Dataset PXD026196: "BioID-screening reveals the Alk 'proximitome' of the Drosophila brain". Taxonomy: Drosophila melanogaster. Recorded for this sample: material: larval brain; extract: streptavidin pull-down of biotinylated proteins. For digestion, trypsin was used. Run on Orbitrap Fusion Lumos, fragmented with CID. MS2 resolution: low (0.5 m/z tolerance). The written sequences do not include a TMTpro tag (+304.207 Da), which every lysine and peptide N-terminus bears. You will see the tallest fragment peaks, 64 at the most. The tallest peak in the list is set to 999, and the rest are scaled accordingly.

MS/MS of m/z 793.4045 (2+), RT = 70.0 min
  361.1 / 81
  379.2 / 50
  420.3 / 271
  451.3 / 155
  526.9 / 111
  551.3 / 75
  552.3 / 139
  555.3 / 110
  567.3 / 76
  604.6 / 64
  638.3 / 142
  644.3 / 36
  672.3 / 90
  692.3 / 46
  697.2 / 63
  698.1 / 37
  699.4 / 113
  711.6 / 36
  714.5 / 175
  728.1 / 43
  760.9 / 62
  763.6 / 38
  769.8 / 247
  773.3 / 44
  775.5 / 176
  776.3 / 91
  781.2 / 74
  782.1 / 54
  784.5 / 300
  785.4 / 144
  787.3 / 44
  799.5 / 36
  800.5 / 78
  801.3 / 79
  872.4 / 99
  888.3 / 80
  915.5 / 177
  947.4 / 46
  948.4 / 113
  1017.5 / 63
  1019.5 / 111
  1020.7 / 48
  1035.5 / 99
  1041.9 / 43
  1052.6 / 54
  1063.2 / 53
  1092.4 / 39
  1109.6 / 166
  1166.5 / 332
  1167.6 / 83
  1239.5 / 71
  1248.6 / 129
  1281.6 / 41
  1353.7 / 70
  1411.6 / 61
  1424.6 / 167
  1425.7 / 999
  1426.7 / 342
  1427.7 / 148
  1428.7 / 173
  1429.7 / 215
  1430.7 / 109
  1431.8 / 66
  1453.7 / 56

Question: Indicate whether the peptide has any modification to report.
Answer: No, nothing to report.

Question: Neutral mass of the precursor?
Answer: 1584.794 Da, which is the difference m/z − 1.00728 multiplied by 2.

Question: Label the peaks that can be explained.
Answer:
y5	551.3
y6 +S	638.3
y7 +Y	801.3
y8 +A	872.4
y9 +F	1019.5
y10 +F	1166.5
b1 +D	420.3
b2 +F	567.3
b3 +F	714.5
b4 +A	785.4
b5 +Y	948.4
b6 +S	1035.5
b7 +G	1092.4
b9 +GV	1248.6
b10 +Y	1411.6
b6-H2O	1017.5
precursor-H2O^2	784.5
y10 isotope	1167.6

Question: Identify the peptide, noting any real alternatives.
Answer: DFFAYSGGVYR
Estimated confidence: almost certain

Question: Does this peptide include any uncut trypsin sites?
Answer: Count: 0.

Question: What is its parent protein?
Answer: RE01730p (Swim, Q7JWQ7), residues 344 to 354.

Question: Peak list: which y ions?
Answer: y5, y6, y7, y8, y9 and y10.

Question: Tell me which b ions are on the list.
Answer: b1, b2, b3, b4, b5, b6, b7, b9 and b10.